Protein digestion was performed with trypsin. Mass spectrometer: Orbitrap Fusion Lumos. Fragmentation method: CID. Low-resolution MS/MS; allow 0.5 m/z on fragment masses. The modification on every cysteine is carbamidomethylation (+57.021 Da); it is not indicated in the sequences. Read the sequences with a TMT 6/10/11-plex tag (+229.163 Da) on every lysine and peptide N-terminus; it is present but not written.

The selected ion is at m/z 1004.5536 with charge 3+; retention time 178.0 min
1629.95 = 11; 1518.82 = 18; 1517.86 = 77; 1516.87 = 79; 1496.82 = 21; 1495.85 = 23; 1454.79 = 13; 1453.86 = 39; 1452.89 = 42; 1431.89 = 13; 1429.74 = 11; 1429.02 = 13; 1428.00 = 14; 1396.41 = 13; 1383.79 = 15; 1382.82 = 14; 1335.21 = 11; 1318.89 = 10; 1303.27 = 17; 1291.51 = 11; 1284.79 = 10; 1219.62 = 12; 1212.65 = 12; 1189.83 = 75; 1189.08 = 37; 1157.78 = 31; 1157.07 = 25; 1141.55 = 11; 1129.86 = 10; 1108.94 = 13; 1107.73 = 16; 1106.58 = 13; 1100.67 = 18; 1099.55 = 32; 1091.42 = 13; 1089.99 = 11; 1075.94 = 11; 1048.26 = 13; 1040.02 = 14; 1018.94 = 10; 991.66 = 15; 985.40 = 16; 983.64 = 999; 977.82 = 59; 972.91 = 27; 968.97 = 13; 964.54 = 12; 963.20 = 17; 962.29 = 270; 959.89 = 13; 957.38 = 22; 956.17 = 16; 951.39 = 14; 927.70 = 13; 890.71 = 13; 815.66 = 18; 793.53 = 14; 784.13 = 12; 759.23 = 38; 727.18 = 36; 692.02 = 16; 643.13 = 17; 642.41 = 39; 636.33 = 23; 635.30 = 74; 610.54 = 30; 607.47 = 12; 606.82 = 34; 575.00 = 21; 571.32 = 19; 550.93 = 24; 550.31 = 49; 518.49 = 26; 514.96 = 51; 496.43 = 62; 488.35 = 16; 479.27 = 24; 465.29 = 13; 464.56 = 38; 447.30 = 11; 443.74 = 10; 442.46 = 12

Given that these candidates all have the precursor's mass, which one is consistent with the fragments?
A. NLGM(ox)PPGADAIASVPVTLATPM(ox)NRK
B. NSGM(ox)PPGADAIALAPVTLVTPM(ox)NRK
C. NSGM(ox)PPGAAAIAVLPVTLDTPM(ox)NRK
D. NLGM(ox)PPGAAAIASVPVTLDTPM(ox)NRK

C; NSGM(ox)PPGAAAIAVLPVTLDTPM(ox)NRK. Matched b and y ions stand at 8 for A, 11 for B, 22 for C and 14 for D.

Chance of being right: 99%
Matched peaks: 496.43 y6++ | 610.54 y8++ | 635.30 b4+ | 636.33 b4+ 13C | 642.41 b12++ | 759.23 y11++ | 983.64 y16-H2O++ | 1099.55 b10+ | 1100.67 b10+ 13C | 1189.08 y21++ | 1495.85 b14+ | 1496.82 b14+ 13C | 1516.87 y11+ | 1517.86 y11+ 13C